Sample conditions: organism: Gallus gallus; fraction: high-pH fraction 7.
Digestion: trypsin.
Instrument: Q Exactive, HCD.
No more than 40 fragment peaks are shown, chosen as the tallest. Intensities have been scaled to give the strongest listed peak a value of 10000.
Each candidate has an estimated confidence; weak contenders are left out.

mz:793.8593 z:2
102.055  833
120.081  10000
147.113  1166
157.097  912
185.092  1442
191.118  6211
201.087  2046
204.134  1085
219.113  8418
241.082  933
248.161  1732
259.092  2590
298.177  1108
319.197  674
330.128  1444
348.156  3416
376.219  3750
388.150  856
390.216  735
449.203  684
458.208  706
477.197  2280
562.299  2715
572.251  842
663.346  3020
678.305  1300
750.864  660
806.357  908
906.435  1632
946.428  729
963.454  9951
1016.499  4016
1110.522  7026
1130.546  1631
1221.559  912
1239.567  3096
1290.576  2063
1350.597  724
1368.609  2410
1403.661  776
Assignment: FAEEFGNETWGATK - 99%
Modified residues: none
Chemical formula: C72H99N17O24
Calculated mass: 1585.7049 Da
Precursor error: -0.5 ppm
Bond coverage: 11 of 13
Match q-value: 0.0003
Residues the ladder does not order: F1-A2, N7-E8
Peak annotations:
102.055  833 [imm E]
120.081  10000 [imm F]
147.113  1166 [y1]
157.097  912 [?]
185.092  1442 [?]
191.118  6211 [a2]
201.087  2046 [int(AE)]
204.134  1085 [?]
219.113  8418 [b2]
241.082  933 [int(EE-H2O)]
248.161  1732 [y2]
259.092  2590 [int(EE)]
298.177  1108 [?]
319.197  674 [y3]
330.128  1444 [int(AEE)]
348.156  3416 [b3]
376.219  3750 [y4]
388.150  856 [?]
390.216  735 [?]
449.203  684 [a4]
458.208  706 [?]
477.197  2280 [b4]
562.299  2715 [y5]
572.251  842 [?]
663.346  3020 [y6]
678.305  1300 [?]
750.864  660 [?]
806.357  908 [?]
906.435  1632 [y8]
946.428  729 [y9-NH3]
963.454  9951 [y9]
1016.499  4016 [?]
1110.522  7026 [y10]
1130.546  1631 [?]
1221.559  912 [y11-H2O]
1239.567  3096 [y11]
1290.576  2063 [?]
1350.597  724 [y12-H2O]
1368.609  2410 [y12]
1403.661  776 [?]